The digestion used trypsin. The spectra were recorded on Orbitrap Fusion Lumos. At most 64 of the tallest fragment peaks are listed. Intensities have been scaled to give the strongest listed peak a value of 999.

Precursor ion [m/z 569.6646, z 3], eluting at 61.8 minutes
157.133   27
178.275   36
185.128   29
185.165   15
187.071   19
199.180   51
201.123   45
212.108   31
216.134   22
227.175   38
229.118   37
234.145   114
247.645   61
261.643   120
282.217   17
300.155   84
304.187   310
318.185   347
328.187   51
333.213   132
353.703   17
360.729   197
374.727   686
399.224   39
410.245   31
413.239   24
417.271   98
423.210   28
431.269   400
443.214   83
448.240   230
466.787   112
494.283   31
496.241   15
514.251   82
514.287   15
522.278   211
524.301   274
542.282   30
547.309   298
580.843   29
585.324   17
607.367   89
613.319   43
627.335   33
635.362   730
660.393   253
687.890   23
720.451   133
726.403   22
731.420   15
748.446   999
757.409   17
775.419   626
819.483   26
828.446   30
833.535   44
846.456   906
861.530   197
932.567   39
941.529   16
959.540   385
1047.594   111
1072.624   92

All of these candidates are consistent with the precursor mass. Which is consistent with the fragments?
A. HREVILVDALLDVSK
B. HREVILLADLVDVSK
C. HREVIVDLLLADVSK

B. Counting the matched b and y ions gives 14 for A, 25 for B and 11 for C.

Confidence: firm, 99%
Labelled peaks:
int. LA-CO	157.13
int. LA	185.13
int. AD	187.07
int. IL-CO	199.18
int. EV-CO	201.12
b3²⁺	212.11
y2-H2O	216.13
int. IL	227.18
int. EV	229.12
y2	234.15
b4²⁺	261.64
int. LAD	300.16
b5²⁺	318.19
int. DLV	328.19
y3	333.21
b6²⁺	374.73
int. ADLV	399.22
int. LLAD	413.24
b3	423.21
b7²⁺	431.27
int. DLVD	443.21
y4	448.24
b8²⁺	466.79
a4	494.28
b4	522.28
b9²⁺	524.30
y5	547.31
b10²⁺	580.84
a5	607.37
b5	635.36
y6	660.39
b12²⁺	687.89
a6	720.45
b6-NH3	731.42
b6	748.45
y7-H2O	757.41
y7	775.42
y8-H2O	828.45
a7	833.54
y8	846.46
b7	861.53
b8	932.57
y9-H2O	941.53
y9	959.54
b9	1047.59
y10	1072.62